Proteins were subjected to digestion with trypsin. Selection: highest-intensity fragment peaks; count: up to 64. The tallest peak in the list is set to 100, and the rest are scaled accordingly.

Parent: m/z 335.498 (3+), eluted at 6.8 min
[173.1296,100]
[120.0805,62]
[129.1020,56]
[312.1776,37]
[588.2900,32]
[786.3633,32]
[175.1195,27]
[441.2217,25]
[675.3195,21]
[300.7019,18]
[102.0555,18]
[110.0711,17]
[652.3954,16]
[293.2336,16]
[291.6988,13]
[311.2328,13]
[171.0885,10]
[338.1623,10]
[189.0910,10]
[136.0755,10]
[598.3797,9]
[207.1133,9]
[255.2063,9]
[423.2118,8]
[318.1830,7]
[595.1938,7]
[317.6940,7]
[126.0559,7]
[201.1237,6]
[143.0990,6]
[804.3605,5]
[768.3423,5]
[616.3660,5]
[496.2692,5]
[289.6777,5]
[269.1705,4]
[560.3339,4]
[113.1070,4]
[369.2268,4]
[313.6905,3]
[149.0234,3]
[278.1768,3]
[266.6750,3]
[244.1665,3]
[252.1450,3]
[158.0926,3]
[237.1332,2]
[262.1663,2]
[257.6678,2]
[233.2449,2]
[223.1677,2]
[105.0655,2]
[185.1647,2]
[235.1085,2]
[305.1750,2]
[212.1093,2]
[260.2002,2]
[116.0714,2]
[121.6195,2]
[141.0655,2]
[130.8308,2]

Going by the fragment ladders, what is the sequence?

Precursor (3+) at m/z 335.498: neutral mass 1003.472 Da.

y series, C-terminal residue first, counted from water plus a proton (19.018):
y1 175.1195: +156.1017 = R
y2 312.1776: +137.0581 = H
y3 441.2217: +129.0441 = E
y4 588.2900: +147.0683 = F
y5 675.3195: +87.0295 = S
y6 804.3605: +129.0410 = E
From the final y ion to the full peptide (MH+): 200.12 = a gap (could be L/I + S, or T + V, in either order)

Reading, N- to C-terminus: {200.12}ESFEHR (unresolved stretches are given as masses).

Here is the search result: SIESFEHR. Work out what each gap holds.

The gap of 200.12 is SI, calculated 200.116.
Total: 1003.472 Da calculated, 1003.472 Da from the precursor.

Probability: 0.99
Peak labels: [(173.1296, "a_2"), (120.0805, "F immonium"), (312.1776, "y_2"), (588.2900, "y_4"), (786.3633, "y_6-18"), (175.1195, "y_1"), (441.2217, "y_3"), (675.3195, "y_5"), (102.0555, "E immonium"), (110.0711, "H immonium"), (338.1623, "y_5(2+)"), (207.1133, "int(SF-28)"), (423.2118, "y_3-18"), (201.1237, "b_2"), (804.3605, "y_6"), (158.0926, "y_1-17"), (235.1085, "int(SF)"), (212.1093, "y_3-18(2+)")]